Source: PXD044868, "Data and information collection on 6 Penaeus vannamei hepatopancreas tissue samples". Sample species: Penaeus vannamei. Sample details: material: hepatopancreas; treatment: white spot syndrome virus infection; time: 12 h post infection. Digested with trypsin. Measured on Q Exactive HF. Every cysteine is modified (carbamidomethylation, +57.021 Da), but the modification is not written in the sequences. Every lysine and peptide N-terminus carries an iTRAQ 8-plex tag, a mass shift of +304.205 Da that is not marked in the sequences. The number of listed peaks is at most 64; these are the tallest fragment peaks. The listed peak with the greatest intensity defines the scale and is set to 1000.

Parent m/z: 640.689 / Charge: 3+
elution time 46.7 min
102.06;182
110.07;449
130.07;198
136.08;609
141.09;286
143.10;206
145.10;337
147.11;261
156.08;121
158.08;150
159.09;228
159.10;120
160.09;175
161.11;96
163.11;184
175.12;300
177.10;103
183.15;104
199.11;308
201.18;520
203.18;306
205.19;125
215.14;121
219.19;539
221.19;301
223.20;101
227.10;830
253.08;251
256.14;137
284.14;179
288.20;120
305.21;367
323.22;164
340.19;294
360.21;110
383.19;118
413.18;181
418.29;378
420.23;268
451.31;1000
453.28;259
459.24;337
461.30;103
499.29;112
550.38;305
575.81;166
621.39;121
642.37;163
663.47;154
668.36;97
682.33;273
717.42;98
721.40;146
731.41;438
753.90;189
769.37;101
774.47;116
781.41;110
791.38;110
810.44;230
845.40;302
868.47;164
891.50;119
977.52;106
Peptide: TM[Oxidation]EYPWEIVK [95%]
Modified residues: oxidation on M2; Share of listed intensity explained: 23%; Cleavages seen: 5 of 9; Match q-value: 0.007; Organism: Penaeus vannamei; Neutral mass: 1919.045 Da
Matched peaks: y1 at 451.31, imm Y at 136.08, intact tag at 305.21, y2 at 550.38, b4 at 845.40, b3 at 682.33, imm W at 159.09, imm E at 102.06, y3 at 663.47